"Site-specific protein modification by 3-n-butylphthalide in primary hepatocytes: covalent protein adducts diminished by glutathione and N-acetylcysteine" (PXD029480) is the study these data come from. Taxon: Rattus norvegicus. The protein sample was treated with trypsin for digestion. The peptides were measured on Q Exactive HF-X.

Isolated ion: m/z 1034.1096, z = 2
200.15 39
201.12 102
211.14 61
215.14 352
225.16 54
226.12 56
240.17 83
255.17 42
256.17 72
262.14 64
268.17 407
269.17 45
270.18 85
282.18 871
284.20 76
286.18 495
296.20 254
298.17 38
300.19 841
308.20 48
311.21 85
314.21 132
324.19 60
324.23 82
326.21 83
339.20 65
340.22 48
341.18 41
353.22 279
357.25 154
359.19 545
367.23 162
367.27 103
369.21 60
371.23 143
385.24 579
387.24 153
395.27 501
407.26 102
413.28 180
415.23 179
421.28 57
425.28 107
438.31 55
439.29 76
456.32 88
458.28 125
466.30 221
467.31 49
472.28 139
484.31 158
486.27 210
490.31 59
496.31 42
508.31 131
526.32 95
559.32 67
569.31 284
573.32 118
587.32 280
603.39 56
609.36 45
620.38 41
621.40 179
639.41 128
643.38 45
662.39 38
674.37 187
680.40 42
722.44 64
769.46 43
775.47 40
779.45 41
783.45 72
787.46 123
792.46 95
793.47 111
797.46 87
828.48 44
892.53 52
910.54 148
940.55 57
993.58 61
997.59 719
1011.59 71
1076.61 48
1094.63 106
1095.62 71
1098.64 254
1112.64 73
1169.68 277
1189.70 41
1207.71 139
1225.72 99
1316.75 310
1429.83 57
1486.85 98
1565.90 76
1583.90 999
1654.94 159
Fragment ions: 262.14 = y2+, 359.19 = y3+, 472.28 = y4+, 573.32 = y5+, 674.37 = y6+, 787.46 = y7+, 997.59 = y9+, 1098.64 = y10+, 1169.68 = y11+, 1316.75 = y12+, 1429.83 = y13+, 1486.85 = y14+, 1583.90 = y15+, 792.46 = y15++, 1654.94 = y16+, 300.19 = b3+, 413.28 = b4+, 484.31 = b5+, 341.18 = y3-H2O+, 769.46 = y7-H2O+, 1565.90 = y15-H2O+, 783.45 = y15-H2O++, 282.18 = b3-H2O+, 395.27 = b4-H2O+, 466.30 = b5-H2O+, 620.38 = b7-H2O+, 456.32 = a5+, 215.14 = internal TI, 226.12 = internal APG, 314.21 = internal VTI, 324.23 = internal PLL, 339.20 = internal IAPG, 486.27 = internal PGLFA, 526.32 = internal PLLTT, 587.32 = internal PGLFAT, 639.41 = internal PLLTTL
Interpretation: VVTIAPGLFATPLLTTLPDK (confidence 0.99)
Modified residues: none | Monoisotopic mass: 2066.2027 Da | Mass error: +0.9 ppm | Intensity explained: 56% | Bond coverage: 15 of 19 | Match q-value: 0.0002 | Protein's organism: Rattus norvegicus | Observed mass: 2066.205 Da | Order not shown by the fragments: V1-T3, P12-L13, D19-K20